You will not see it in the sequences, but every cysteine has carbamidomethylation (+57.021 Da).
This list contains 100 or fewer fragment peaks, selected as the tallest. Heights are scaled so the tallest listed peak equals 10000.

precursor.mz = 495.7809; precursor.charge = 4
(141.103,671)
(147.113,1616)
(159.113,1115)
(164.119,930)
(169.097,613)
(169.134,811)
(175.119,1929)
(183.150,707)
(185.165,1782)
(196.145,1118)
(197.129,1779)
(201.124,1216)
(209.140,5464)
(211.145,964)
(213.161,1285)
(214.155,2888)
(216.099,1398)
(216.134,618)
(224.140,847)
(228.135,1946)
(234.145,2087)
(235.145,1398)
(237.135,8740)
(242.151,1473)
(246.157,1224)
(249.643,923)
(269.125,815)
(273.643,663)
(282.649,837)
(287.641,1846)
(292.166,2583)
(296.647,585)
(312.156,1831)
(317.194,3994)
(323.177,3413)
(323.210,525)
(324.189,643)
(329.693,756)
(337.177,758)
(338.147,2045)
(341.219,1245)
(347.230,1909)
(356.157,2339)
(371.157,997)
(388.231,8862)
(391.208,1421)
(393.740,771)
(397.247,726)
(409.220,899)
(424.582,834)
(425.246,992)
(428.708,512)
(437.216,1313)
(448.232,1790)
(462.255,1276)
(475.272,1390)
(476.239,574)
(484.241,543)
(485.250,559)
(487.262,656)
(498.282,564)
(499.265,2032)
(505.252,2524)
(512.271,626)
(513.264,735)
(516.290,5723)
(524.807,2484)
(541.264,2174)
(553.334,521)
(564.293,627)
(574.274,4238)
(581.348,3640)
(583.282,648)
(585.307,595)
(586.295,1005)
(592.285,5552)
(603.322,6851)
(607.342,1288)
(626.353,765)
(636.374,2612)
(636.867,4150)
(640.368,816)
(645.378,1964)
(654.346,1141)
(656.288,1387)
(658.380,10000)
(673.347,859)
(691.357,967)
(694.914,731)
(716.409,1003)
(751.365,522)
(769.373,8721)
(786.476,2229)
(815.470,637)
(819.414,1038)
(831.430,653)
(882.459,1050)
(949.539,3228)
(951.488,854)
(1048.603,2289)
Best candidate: HVPGGGSVQIVYKPVDLSK (99%)
Elemental formula: C90H146N24O26 | Explained intensity: 59% | Backbone bonds with an ion: 15 of 18 | Source protein: Microtubule-associated protein tau (Mapt, P10637) | Taxon: Mus musculus | Measured neutral mass: 1979.094 Da
Peak labels:
| m/z | ion |
|---|---|
| 147.113 | y1 |
| 169.134 | int. VP-CO |
| 185.165 | int. IV-CO |
| 197.129 | int. VP |
| 201.124 | int. LS |
| 209.140 | a2 |
| 213.161 | int. IV |
| 214.155 | int. QI-CO |
| 216.134 | y2-H2O |
| 228.135 | int. VQ |
| 234.145 | y2 |
| 237.135 | b2 |
| 242.151 | int. QI |
| 269.125 | int. PGGG |
| 287.641 | b7-H2O++ |
| 292.166 | int. YK |
| 296.647 | b7++ |
| 312.156 | int. PVD |
| 329.693 | y6++ |
| 337.177 | b8-H2O++ |
| 341.219 | int. VQI |
| 347.230 | y3 |
| 356.157 | int. PGGGS |
| 391.208 | b4 |
| 393.740 | y7++ |
| 448.232 | b5 |
| 462.255 | y4 |
| 475.272 | y8++ |
| 505.252 | b6 |
| 512.271 | int. PVDLS |
| 516.290 | b11++ |
| 524.807 | y9++ |
| 564.293 | a7 |
| 574.274 | b7-H2O |
| 581.348 | y10++ |
| 592.285 | b7 |
| 636.374 | y11-H2O++ |
| 636.867 | y11-NH3++ |
| 640.368 | y6-H2O |
| 645.378 | y11++ |
| 658.380 | y6 |
| 673.347 | b8-H2O |
| 691.357 | b8 |
| 694.914 | y12++ |
| 786.476 | y7 |
| 819.414 | b9 |
| 949.539 | y8 |
| 1048.603 | y9 |

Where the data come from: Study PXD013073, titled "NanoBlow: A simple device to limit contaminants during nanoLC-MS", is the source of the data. This one is from Mus musculus. The sample: material: brain tryptic digest; dose: 100 ng peptide injected. enzyme=trypsin. How were the spectra acquired? On Q Exactive, using HCD.